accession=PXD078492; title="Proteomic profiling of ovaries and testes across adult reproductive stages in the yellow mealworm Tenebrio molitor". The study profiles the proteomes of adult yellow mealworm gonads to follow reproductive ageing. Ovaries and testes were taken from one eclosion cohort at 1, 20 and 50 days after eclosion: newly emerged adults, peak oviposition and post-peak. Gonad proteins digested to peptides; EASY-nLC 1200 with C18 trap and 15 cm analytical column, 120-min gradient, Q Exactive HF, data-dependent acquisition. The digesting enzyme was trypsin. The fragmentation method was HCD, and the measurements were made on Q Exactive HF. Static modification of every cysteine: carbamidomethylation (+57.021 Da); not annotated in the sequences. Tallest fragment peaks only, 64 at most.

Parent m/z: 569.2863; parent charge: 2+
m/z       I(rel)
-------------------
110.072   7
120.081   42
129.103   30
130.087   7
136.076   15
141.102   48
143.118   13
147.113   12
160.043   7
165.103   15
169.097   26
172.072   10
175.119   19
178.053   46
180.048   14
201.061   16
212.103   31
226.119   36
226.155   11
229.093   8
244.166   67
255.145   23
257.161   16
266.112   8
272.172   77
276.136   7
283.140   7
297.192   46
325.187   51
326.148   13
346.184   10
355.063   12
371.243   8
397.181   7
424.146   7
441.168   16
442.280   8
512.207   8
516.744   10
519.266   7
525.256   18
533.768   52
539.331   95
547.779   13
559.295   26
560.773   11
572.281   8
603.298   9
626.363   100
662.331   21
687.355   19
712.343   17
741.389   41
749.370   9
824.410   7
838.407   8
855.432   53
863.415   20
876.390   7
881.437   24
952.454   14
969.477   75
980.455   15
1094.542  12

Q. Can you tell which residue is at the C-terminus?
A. Arginine (R)

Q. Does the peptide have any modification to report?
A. None.

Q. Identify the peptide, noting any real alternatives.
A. APNNDSPAVPR (very strong)

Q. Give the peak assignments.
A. 626.363 = y6, 539.331 = y5, 272.172 = y2, 969.477 = y9, 855.432 = y8, 533.768 = y10 2+, 141.102 = a2, 741.389 = y7, 212.103 = internal-PN, 169.097 = b2, 255.145 = a3, 175.119 = y1, 525.256 = y10-NH3 2+, 952.454 = y9-NH3, 326.148 = internal-PNN, 560.773 = prec-NH3 2+, 266.112 = b3-NH3, 442.280 = y4, 512.207 = b5, 371.243 = y3, 838.407 = y8-NH3, 229.093 = internal-NN, 283.140 = b3, 397.181 = b4

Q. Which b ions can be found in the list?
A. b2, b3, b4 and b5.

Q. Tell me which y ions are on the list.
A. y1, y2, y3, y4, y5, y6, y7, y8, y9 and y10.